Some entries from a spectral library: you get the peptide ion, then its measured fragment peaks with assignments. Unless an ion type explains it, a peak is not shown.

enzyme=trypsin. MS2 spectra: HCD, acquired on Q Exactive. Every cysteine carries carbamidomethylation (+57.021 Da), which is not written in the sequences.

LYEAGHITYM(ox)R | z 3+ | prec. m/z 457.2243
900.463 / 8% y8-64
829.431 / 9% y7-64
699.349 / 13% y5
635.350 / 29% y5-64
586.262 / 18% y4
547.260 / 4% y9(2+)
538.250 / 8% y9-18(2+)
522.265 / 28% y4-64
485.216 / 4% y3
482.738 / 5% y8(2+)
450.736 / 5% y8-64(2+)
447.219 / 4% y7(2+)
421.218 / 6% y3-64
418.708 / 7% y6(2+)
415.219 / 5% y7-64(2+)
395.164 / 7% int EAGH
386.707 / 8% y6-64(2+)
308.170 / 4% int GHI
277.154 / 4% b2
249.159 / 31% a2
175.119 / 19% y1
158.093 / 4% y1-17
136.076 / 100% immonium Y
112.087 / 3% immonium R-17
110.071 / 22% immonium H
Confidence in the match: 99%

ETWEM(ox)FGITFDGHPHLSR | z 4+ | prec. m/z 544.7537
1065.502 / 5% y9
918.448 / 10% y8
803.419 / 10% y7
609.346 / 100% y5
583.785 / 28% y10(2+)
533.261 / 20% y9(2+)
512.291 / 9% y4
463.159 / 7% int WEM(ox)
459.730 / 21% y8(2+)
402.218 / 11% y7(2+)
399.165 / 6% b3-18
375.236 / 7% y3
310.111 / 8% int DGH
305.177 / 8% y5(2+)
277.085 / 8% int EM(ox)
262.149 / 6% y2
259.074 / 8% int EM(ox)-18
235.118 / 7% int HP
215.139 / 6% int IT
213.086 / 9% b2-18
175.119 / 14% y1
171.112 / 6% int GI
159.091 / 33% immonium W
143.118 / 11% int GI-28
120.081 / 61% immonium F
110.071 / 32% immonium H
Confidence in the match: 99%